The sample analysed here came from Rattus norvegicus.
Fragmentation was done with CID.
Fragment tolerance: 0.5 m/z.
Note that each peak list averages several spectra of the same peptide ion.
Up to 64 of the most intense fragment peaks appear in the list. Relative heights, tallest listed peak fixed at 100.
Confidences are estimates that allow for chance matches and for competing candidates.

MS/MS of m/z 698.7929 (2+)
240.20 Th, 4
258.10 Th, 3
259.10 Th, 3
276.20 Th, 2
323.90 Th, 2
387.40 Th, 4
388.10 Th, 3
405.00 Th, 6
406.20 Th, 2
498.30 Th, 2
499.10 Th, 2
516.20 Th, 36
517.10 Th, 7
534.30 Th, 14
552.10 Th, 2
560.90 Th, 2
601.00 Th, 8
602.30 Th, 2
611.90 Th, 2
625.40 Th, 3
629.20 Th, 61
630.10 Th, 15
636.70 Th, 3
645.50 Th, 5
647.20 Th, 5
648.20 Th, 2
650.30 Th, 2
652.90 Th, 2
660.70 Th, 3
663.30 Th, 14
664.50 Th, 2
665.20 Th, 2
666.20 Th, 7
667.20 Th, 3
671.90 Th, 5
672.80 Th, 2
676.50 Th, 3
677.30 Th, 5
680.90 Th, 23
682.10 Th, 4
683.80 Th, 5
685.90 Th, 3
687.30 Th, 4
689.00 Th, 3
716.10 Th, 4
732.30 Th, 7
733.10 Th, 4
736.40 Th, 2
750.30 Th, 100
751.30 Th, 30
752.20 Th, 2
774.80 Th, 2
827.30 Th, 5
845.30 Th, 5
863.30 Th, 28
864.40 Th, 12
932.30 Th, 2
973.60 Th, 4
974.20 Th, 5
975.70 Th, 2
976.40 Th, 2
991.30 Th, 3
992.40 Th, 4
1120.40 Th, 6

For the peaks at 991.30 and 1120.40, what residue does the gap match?
Observed 129.10, residue mass 129.04, matched to glutamate (E).

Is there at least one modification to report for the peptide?
Yes, namely oxidation on M2.

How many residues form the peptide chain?
It contains 11 residues.

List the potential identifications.
#1 EM[Oxidation]EQISEEEEK	0.99

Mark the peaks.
{"y6": 750.30, "b5-18": 629.20, "b4-18 or y4-18": 516.20, "y6 iso1": 751.30, "y7 or b7": 863.30, "b5-18 iso1": 630.10, "y4 or b4": 534.30, "y5": 663.30, "y6-18": 732.30, "y9": 1120.40, "b5": 647.20, "b8": 992.40, "y8": 991.30, "y2-18": 258.10, "y2": 276.20, "b5 iso1": 648.20}

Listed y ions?
y2, y5, y6, y8 and y9.

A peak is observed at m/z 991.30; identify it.
m/z 991.30 is assigned as y8, that is, the last 8 residues (QISEEEEK), charge 1+.